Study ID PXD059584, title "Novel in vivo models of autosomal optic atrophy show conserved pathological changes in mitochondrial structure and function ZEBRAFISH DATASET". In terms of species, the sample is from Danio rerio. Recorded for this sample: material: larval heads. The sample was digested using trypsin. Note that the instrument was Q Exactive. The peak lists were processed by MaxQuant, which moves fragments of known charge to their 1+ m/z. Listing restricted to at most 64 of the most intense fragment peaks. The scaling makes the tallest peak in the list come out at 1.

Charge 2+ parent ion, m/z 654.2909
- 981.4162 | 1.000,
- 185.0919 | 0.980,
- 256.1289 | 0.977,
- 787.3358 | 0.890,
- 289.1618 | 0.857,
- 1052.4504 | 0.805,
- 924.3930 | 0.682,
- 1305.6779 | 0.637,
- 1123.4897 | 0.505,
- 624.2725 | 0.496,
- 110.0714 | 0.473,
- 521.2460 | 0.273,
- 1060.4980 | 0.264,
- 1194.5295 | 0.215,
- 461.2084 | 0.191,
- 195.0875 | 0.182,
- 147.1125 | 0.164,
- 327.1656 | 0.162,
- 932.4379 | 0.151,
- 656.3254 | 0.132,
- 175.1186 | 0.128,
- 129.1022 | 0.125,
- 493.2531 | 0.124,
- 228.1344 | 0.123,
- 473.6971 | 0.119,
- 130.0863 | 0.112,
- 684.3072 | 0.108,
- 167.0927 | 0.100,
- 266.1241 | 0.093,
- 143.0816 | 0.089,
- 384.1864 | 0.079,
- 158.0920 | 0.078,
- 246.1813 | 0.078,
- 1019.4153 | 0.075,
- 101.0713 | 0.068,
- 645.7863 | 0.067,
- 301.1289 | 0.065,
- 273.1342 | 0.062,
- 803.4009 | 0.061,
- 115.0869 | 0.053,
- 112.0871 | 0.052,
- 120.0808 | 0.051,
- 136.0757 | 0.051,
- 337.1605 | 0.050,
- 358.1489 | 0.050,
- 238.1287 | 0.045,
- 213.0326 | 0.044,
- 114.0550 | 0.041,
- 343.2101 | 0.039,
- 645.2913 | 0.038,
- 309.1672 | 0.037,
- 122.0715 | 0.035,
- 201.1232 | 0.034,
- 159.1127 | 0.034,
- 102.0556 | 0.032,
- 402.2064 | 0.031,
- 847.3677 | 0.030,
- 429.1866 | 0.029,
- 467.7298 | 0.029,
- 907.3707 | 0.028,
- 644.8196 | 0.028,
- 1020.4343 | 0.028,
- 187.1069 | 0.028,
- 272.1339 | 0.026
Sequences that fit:
1. [Acetyl]-AAAAGHYYGDGGR: firm, 99%
Mods: acetylation on the N-terminus; Share of listed intensity explained: 81%; Cleavages seen: 10 of 12; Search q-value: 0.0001; Organism: Danio rerio; Observed mass: 1306.567 Da; Stretches of unproven order: G9-D10
Fragment annotation:
Imm-H 110.07
Imm-R-NH3 112.09
b1+ 114.06
internal AA-CO 115.09
Imm-Y 136.08
internal AA 143.08
y1-NH3+ 158.09
internal GH-CO 167.09
y1+ 175.12
b2+ 185.09
internal GH 195.09
a3+ 228.13
b3+ 256.13
internal AGH 266.12
y3-NH3+ 272.13
internal HY-CO 273.13
y3+ 289.16
internal HY 301.13
b4+ 327.17
internal AAGH 337.16
internal GHY 358.15
b5+ 384.19
internal AGHY 429.19
y5+ 461.21
a6+ 493.25
b6+ 521.25
y6+ 624.27
parent-H2O++ 645.29
b7+ 684.31
y7+ 787.34
b8+ 847.37
y8-NH3+ 907.37
y8+ 924.39
y9+ 981.42
b10+ 1019.42
y10+ 1052.45
y11+ 1123.49
y12+ 1194.53